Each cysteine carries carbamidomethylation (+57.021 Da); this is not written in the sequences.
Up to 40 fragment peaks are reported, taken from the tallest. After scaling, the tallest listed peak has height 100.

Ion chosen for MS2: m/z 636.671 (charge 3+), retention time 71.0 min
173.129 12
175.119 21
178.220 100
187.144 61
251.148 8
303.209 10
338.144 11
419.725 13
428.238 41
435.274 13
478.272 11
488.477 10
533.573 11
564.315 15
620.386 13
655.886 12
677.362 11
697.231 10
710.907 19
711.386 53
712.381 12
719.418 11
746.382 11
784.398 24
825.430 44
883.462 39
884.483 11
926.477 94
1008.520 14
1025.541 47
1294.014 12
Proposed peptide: TPK[GG]GTQGVVTNFEIFR
Posterior probability: 99%
Mods: a diglycine remnant of ubiquitin on K3
Molecular formula: C85H134N24O26
Theoretical neutral mass: 1906.9901 Da
Bond coverage: 8 of 15
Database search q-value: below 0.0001
Source protein: Eukaryotic translation initiation factor 3 subunit B (EIF3B, P55884)
Protein's organism: Homo sapiens
Residues whose order the peaks leave open: T1-G7, I14-F15
Peak identities:
| m/z | ion |
|---|---|
| 175.119 | y1 |
| 435.274 | y3 |
| 564.315 | y4 |
| 711.386 | y5 |
| 784.398 | b7 |
| 825.430 | y6 |
| 883.462 | b8 |
| 926.477 | y7 |
| 1008.520 | y8-NH3 |
| 1025.541 | y8 |

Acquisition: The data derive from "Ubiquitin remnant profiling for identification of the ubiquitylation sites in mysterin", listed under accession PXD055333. The sample derives from Homo sapiens. Conditions of this sample: strain: HEK293T; material: cells; genotype: mysterin RZ finger mutant (H4509A) overexpression; extract: K-ε-GG ubiquitin remnant peptide enrichment. Enzymatic digestion was performed using trypsin. Instrument: Orbitrap Fusion Lumos; fragmentation: HCD.